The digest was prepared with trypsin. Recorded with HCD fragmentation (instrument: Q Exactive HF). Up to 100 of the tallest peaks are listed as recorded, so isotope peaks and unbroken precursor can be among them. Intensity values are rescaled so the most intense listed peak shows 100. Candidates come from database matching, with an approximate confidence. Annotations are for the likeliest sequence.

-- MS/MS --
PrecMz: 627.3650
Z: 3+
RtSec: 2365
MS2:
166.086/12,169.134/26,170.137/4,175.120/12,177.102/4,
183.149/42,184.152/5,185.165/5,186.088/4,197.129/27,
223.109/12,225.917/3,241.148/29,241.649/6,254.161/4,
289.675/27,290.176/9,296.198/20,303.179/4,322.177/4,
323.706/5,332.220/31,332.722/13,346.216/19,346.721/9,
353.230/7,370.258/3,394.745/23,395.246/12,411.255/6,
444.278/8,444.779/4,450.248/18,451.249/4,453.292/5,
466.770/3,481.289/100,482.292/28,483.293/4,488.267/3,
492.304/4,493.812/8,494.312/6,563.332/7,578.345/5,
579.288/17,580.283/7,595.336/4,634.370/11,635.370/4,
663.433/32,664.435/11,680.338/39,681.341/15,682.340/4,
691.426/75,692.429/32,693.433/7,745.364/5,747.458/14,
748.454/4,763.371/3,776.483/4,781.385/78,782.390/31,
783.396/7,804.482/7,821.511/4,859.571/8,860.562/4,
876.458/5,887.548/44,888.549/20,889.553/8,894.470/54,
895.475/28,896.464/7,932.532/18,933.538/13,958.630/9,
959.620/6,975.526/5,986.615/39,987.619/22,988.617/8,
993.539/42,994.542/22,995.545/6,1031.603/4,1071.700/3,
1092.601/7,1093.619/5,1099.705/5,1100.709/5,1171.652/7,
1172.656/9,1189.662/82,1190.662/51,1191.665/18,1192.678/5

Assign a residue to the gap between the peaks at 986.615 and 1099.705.
The residue matching the gap of 113.090 is leucine or isoleucine (L/I), residue mass 113.084.

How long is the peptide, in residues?
16 amino acid residues.

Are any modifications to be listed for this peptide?
The answer is no.

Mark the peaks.
169.134 internal PV-CO, 170.137 internal PV-CO M+1, 175.120 y1, 197.129 internal PV, 241.148 b4^2+, 241.649 b4^2+ M+1, 254.161 b2, 289.675 b5^2+, 290.176 b5^2+ M+1, 296.198 internal PVV, 303.179 y2, 346.216 b6^2+, 346.721 b6^2+ M+1, 353.230 b3, 394.745 b7^2+, 395.246 b7^2+ M+1, 444.278 b8^2+, 444.779 b8^2+ M+1, 450.248 y3, 451.249 y3 M+1, 453.292 a4, 481.289 b4, 482.292 b4 M+1, 483.293 b4 M+2, 488.267 y8-H2O^2+, 493.812 b9^2+, 494.312 b9^2+ M+1, 578.345 b5, 579.288 y4, 595.336 y10^2+, 663.433 a6, 664.435 a6 M+1, 680.338 y5, 681.341 y5 M+1, 682.340 y5 M+2, 691.426 b6, 692.429 b6 M+1, 693.433 b6 M+2, 763.371 y6-H2O, 781.385 y6, 782.390 y6 M+1, 783.396 y6 M+2, 876.458 y7-H2O, 887.548 b8, 888.549 b8 M+1, 889.553 b8 M+2, 894.470 y7, 895.475 y7 M+1, 975.526 y8-H2O, 986.615 b9, 987.619 b9 M+1, 988.617 b9 M+2, 993.539 y8, 994.542 y8 M+1, 995.545 y8 M+2, 1071.700 a10, 1092.601 y9, 1099.705 b10, 1100.709 b10 M+1, 1171.652 y10-H2O, 1172.656 y10-H2O M+1, 1189.662 y10, 1190.662 y10 M+1, 1191.665 y10 M+2, 1192.678 y10 M+3

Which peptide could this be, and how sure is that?
RPVQPIPVVLTTEFQR, 99%

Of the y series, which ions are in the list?
y1, y2, y3, y4, y5, y6, y7, y8, y9 and y10.